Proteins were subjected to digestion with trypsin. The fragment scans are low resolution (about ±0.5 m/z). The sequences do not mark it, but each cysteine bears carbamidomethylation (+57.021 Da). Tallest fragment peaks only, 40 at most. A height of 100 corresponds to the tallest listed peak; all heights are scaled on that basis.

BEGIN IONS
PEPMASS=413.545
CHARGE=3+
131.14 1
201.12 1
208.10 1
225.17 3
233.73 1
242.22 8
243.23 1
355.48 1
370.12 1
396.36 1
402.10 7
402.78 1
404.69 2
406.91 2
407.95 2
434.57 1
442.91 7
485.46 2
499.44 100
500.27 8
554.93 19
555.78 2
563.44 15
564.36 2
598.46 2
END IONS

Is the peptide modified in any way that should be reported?
No, there is none to report.

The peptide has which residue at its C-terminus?
Arginine (R)

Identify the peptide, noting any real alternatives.
#1 LQLCEEYKR, probability 0.99

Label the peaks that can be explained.
442.91 [y6(2+)], 499.44 [y7(2+) +L], 563.44 [y8(2+) +Q], 242.22 [b2 +LQ], 225.17 [b2-NH3]